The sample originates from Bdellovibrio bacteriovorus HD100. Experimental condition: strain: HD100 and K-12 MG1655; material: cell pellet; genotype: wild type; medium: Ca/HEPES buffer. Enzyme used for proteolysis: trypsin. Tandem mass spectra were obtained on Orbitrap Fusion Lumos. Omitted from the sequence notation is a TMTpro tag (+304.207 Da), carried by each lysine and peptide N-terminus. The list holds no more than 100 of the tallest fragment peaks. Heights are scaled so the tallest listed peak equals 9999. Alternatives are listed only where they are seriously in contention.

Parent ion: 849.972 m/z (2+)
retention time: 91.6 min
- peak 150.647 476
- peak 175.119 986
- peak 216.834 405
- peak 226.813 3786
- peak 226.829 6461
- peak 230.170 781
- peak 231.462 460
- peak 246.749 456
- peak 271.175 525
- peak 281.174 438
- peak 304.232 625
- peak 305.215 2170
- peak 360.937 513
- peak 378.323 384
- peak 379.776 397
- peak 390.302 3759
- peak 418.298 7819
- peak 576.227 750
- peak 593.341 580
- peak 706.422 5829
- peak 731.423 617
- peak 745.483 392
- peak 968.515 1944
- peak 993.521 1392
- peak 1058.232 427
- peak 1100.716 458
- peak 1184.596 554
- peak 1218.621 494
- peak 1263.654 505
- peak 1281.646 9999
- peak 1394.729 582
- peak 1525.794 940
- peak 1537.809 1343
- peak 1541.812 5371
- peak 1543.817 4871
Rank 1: LPSEFDLSAFLR 99%
Elemental formula: C73[13C]7H124N16[15N]2O22; Calculated monoisotopic mass: 1697.9313 Da; Protein match: Beta-galactosidase (lacZ, P00722); Position in protein: 168-179; Organism: Escherichia coli; Precursor neutral mass: 1697.929 Da; Order taken from the database: S3-E4, F5-D6, S8-L11
Fragment annotation: [(175.119, "y1"), (271.175, "y2-NH3"), (305.215, "whole tag"), (390.302, "a1"), (418.298, "b1"), (576.227, "PSEFD internal"), (593.341, "y5"), (706.422, "y6"), (731.423, "b4"), (968.515, "y8"), (993.521, "b6"), (1184.596, "y10"), (1281.646, "y11")]